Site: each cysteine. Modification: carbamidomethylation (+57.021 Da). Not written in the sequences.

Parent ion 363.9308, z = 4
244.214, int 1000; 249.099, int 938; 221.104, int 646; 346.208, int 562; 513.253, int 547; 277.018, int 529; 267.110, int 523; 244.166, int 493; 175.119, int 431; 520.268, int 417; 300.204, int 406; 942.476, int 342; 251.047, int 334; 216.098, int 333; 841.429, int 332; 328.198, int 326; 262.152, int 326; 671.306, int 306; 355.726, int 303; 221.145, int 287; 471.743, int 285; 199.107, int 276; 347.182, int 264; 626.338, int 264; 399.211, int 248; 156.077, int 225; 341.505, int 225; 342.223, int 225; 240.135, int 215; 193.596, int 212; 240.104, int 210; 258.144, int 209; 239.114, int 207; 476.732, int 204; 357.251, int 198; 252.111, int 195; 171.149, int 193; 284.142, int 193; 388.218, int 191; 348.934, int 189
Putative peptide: FEHPTSQINHSR (confidence 0.99)
Mods: none
Chemical formula: C62H93N21O20
Theoretical neutral mass: 1451.6906 Da
Mass error: +2.4 ppm
Matched intensity: 25%
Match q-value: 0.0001
Protein match: Protein arginine N-methyltransferase (EHI_158560, C4M7H0)
Protein positions: 469-480
Species: Entamoeba histolytica
Observed mass: 1451.694 Da
Order taken from the database: F1-H3, S6-Q7
Interpreted peaks: 175.119 = y1 | 262.152 = y2 | 347.182 = y9^3 | 399.211 = y3 | 471.743 = y8^2 | 513.253 = y4 | 520.268 = y9^2 | 626.338 = y5 | 841.429 = y7 | 942.476 = y8

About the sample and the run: In terms of species, the sample is from Entamoeba histolytica HM-1:IMSS. Recorded for this sample: strain: HM-1:IMSS; material: trophozoites; genotype: HA-EhRacM overexpression; treatment: DSP crosslinking; medium: BIS medium; extract: anti-HA co-immunoprecipitation eluate. The digesting enzyme was trypsin. What were the spectra measured on? Orbitrap Fusion Lumos.